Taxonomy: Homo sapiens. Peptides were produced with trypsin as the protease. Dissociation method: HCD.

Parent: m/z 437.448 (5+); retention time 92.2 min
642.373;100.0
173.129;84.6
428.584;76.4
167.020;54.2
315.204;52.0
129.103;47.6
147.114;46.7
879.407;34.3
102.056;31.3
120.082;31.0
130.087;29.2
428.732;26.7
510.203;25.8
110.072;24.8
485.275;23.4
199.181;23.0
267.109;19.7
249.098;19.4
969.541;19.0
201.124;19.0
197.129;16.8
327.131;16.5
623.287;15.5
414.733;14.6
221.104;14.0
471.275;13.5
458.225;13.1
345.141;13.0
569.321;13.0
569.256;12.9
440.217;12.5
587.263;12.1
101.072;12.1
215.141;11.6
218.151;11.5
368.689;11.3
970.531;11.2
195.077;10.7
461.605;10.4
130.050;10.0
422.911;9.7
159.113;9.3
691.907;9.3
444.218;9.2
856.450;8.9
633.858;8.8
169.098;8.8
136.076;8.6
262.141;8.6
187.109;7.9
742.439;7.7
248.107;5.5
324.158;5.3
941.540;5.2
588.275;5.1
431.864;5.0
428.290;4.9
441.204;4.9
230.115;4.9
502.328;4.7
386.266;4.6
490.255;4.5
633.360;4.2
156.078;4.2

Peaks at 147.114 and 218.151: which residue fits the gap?
Peak-to-peak difference 71.037; matches alanine (A), residue mass 71.037.

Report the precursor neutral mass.
2182.204 Da, from (m/z − 1.00728) × 5.

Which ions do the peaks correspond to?
  147.11 y1
  218.15 y2
  315.20 y3
  428.29 y4
  642.37 y11++
  428.58 y11+++
  691.91 y12++
  461.61 y12+++
  742.44 y13++
  230.12 b2
  345.14 b3
  458.23 b4
  587.26 b5
  633.86 b11++
  129.10 y1-H2O
  130.09 y1-NH3
  201.12 y2-NH3
  633.36 y11-H2O++
  327.13 b3-H2O
  440.22 b4-H2O
  441.20 b4-NH3
  569.26 b5-H2O
  101.07 a1
  169.10 internal-PA
  197.13 internal-VP
  215.14 internal-IT
  102.06 immonium E
  110.07 immonium H

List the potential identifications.
* QTDLEITVPIRHSQHLPAK	very strong, 99%